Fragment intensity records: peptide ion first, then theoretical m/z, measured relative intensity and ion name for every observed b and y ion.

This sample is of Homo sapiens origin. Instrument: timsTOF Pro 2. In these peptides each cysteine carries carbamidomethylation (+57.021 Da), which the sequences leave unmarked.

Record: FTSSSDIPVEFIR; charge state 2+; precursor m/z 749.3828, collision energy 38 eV
pic 564.314 intensité 303 = y4
pic 625.246 intensité 563 = b6
pic 738.330 intensité 182 = b7
pic 760.435 intensité 999 = y6
pic 873.519 intensité 169 = y7
pic 988.546 intensité 260 = y8
pic 1075.578 intensité 238 = y9
pic 1162.610 intensité 241 = y10
pic 1350.690 intensité 221 = y12

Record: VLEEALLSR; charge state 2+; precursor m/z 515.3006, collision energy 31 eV
pic 375.235 intensité 979 = y3
pic 488.319 intensité 719 = y4
pic 542.282 intensité 786 = b5
pic 559.356 intensité 799 = y5
pic 688.399 intensité 999 = y6
pic 817.441 intensité 293 = y7

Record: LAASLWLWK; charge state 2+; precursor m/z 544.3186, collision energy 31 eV
pic 446.276 intensité 285 = y3
pic 632.355 intensité 856 = y4
pic 745.440 intensité 749 = y5
pic 832.472 intensité 999 = y6
pic 903.509 intensité 904 = y7
pic 974.546 intensité 749 = y8

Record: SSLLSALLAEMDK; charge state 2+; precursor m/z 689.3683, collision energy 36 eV
pic 262.140 intensité 225 = y2
pic 288.155 intensité 664 = b3
pic 393.180 intensité 168 = y3
pic 401.239 intensité 436 = b4
pic 488.271 intensité 302 = b5
pic 522.223 intensité 637 = y4
pic 559.309 intensité 302 = b6
pic 593.260 intensité 539 = y5
pic 672.393 intensité 271 = b7
pic 706.344 intensité 335 = y6
pic 819.428 intensité 530 = y7
pic 856.514 intensité 148 = b9
pic 890.465 intensité 339 = y8
pic 977.497 intensité 999 = y9
pic 1090.581 intensité 526 = y10
pic 1203.665 intensité 382 = y11

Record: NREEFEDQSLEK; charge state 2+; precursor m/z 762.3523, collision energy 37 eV
pic 476.271 intensité 580 = y4
pic 529.237 intensité 817 = b4
pic 604.330 intensité 675 = y5
pic 676.305 intensité 371 = b5
pic 805.348 intensité 500 = b6
pic 920.374 intensité 999 = b7
pic 1048.433 intensité 391 = b8
pic 1135.465 intensité 493 = b9
pic 1248.549 intensité 459 = b10
pic 1253.553 intensité 297 = y10
pic 1377.592 intensité 412 = b11

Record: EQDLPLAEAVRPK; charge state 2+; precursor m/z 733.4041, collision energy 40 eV
pic 258.108 intensité 152 = b2
pic 373.135 intensité 344 = b3
pic 400.267 intensité 134 = y3
pic 486.219 intensité 274 = b4
pic 499.335 intensité 170 = y4
pic 570.372 intensité 132 = y5
pic 699.415 intensité 270 = y6
pic 767.393 intensité 146 = b7
pic 770.452 intensité 218 = y7
pic 883.536 intensité 71 = y8
pic 967.473 intensité 124 = b9
pic 980.589 intensité 999 = y9
pic 1093.673 intensité 121 = y10
pic 1208.700 intensité 143 = y11
pic 1319.695 intensité 188 = b12

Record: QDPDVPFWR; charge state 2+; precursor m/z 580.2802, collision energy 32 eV
pic 361.198 intensité 413 = y2
pic 508.267 intensité 320 = y3
pic 555.241 intensité 445 = b5
pic 605.319 intensité 999 = y4
pic 704.388 intensité 798 = y5
pic 819.415 intensité 304 = y6
pic 916.468 intensité 977 = y7
pic 1031.495 intensité 386 = y8

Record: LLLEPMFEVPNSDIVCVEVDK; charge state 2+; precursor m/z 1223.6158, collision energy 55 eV
pic 469.302 intensité 573 = b4
pic 490.251 intensité 999 = y4
pic 566.355 intensité 491 = b5
pic 749.350 intensité 633 = y6
pic 844.464 intensité 384 = b7
pic 1072.575 intensité 757 = b9
pic 1374.657 intensité 112 = y12
pic 1473.725 intensité 455 = y13
pic 1602.768 intensité 236 = y14

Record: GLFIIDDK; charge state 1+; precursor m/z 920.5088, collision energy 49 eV
pic 262.140 intensité 369 = y2
pic 318.181 intensité 386 = b3
pic 377.167 intensité 393 = y3
pic 431.265 intensité 999 = b4
pic 490.251 intensité 599 = y4
pic 544.349 intensité 237 = b5
pic 603.335 intensité 242 = y5
pic 659.376 intensité 112 = b6
pic 750.403 intensité 814 = y6
pic 774.403 intensité 203 = b7
pic 863.487 intensité 170 = y7

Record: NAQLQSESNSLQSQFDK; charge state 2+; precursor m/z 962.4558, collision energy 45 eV
pic 314.146 intensité 798 = b3
pic 409.208 intensité 627 = y3
pic 427.230 intensité 674 = b4
pic 537.267 intensité 604 = y4
pic 555.289 intensité 387 = b5
pic 624.299 intensité 573 = y5
pic 642.321 intensité 480 = b6
pic 752.357 intensité 914 = y6
pic 771.363 intensité 542 = b7
pic 858.395 intensité 852 = b8
pic 865.441 intensité 929 = y7
pic 952.473 intensité 147 = y8
pic 1059.470 intensité 194 = b10
pic 1066.516 intensité 643 = y9
pic 1153.548 intensité 496 = y10
pic 1282.591 intensité 619 = y11
pic 1300.613 intensité 999 = b12
pic 1369.623 intensité 775 = y12
pic 1610.766 intensité 271 = y14